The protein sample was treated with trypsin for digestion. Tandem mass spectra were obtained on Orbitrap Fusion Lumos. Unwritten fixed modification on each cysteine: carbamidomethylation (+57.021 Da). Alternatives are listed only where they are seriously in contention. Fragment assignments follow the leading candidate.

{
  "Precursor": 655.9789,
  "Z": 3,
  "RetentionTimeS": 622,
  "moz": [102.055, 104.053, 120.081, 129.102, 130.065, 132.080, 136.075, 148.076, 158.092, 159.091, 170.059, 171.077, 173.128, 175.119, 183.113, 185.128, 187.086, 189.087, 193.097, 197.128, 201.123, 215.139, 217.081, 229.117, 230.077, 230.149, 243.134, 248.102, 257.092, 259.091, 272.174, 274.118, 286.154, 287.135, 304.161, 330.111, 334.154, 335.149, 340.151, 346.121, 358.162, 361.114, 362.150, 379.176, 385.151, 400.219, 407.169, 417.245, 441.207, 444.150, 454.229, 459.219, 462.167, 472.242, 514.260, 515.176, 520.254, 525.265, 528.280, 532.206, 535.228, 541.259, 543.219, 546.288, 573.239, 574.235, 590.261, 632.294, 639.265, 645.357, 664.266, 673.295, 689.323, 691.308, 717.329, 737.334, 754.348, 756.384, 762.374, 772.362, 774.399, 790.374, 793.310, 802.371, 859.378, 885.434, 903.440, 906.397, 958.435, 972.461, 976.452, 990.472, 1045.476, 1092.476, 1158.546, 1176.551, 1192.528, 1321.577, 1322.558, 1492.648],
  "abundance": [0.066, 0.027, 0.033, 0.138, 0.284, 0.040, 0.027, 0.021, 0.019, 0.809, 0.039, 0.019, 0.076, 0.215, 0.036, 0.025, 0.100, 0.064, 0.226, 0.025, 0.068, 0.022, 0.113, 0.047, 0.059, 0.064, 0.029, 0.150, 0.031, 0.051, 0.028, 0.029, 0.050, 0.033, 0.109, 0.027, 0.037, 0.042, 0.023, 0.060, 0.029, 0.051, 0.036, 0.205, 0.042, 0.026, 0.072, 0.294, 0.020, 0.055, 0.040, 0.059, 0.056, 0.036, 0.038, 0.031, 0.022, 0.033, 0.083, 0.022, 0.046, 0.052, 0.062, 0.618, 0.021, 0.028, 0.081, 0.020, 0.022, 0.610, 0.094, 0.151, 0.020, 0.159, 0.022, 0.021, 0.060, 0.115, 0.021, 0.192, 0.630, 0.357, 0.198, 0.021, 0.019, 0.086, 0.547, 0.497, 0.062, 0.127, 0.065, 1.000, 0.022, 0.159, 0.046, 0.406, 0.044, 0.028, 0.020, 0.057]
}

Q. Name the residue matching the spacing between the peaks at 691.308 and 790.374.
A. Delta = 99.066; match: valine (V) (residue mass 99.068).

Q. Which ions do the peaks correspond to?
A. 175.119 y1 +R, 304.161 y2 +E, 417.245 y3 +I, 546.288 y4 +E, 645.357 y5 +V, 774.399 y6 +E, 903.440 y7 +E, 990.472 y8 +S, 1176.551 y9 +W, 230.149 b2 +TK, 459.219 b4 +ND, 590.261 b5 +M, 691.308 b6 +T, 790.374 b7 +V, 976.452 b8 +W, 1192.528 b10 +SE, 1321.577 b11 +E, 158.092 y1-NH3, 286.154 y2-H2O, 287.135 y2-NH3, 400.219 y3-NH3, 528.280 y4-H2O, 756.384 y6-H2O, 885.434 y7-H2O, 972.461 y8-H2O, 1158.546 y9-H2O, 441.207 b4-H2O, 673.295 b6-H2O, 772.362 b7-H2O, 958.435 b8-H2O, 1045.476 b9-H2O, 173.128 internal TV-CO, 183.113 internal TV-H2O, 189.087 internal SE-CO, 201.123 internal TV, 215.139 internal EI-CO, 217.081 internal SE, 229.117 internal EV, 230.077 internal ND, 243.134 internal EI, 259.091 internal EE, 274.118 internal WS, 340.151 internal EEV-H2O, 346.121 internal SEE, 358.162 internal EEV, 361.114 internal NDM, 462.167 internal NDMT, 532.206 internal WSEE, 102.055 immonium E, 104.053 immonium M, 159.091 immonium W

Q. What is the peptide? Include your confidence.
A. TKNDMTVWSEEVEIER - 99%

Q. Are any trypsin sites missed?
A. Missed after K2; count 1.

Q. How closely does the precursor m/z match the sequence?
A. Against the calculated m/z of 655.9789, the error is 0.0 ppm.

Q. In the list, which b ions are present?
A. b2, b4, b5, b6, b7, b8, b10 and b11.